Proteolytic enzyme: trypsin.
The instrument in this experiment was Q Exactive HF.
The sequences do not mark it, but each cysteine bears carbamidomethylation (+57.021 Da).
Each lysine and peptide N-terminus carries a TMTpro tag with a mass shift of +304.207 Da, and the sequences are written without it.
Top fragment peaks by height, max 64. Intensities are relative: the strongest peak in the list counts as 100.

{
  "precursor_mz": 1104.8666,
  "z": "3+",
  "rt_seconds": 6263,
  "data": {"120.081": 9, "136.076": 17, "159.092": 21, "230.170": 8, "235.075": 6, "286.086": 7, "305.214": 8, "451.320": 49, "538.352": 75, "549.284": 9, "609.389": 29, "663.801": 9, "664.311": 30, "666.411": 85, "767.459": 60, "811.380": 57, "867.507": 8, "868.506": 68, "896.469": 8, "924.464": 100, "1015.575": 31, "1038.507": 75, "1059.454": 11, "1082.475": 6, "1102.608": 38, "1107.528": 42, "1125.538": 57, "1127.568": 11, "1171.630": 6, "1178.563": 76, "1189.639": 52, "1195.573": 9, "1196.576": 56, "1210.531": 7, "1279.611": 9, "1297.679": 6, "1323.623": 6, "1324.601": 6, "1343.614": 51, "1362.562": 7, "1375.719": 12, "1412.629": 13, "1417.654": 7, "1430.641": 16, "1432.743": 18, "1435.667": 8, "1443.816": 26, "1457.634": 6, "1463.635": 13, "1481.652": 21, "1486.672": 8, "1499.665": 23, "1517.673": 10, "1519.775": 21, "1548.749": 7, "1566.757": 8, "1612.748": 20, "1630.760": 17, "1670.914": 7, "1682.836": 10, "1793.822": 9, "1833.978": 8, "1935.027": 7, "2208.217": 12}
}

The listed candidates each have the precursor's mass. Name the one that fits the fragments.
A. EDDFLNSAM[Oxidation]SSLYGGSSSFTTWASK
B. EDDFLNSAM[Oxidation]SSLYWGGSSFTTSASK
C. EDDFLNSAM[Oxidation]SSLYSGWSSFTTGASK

C

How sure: 99%
Annotated peaks:
120.081 immonium F
136.076 immonium Y
159.092 immonium W
235.075 internal-M[Oxidation]S
305.214 intact tag
451.320 y1
538.352 y2
549.284 b2
609.389 y3
664.311 b3
666.411 y4
767.459 y5
811.380 b4
868.506 y6
896.469 a5
924.464 b5
1015.575 y7
1038.507 b6
1102.608 y8
1107.528 b7-18
1125.538 b7
1171.630 y9-18
1178.563 b8-18
1189.639 y9
1196.576 b8
1279.611 b9-64
1343.614 b9
1375.719 y10
1412.629 b10-18
1430.641 b10
1432.743 y11
1499.665 b11-18
1517.673 b11
1519.775 y12
1566.757 b12-64
1612.748 b12-18
1630.760 b12
1682.836 y13
1793.822 b13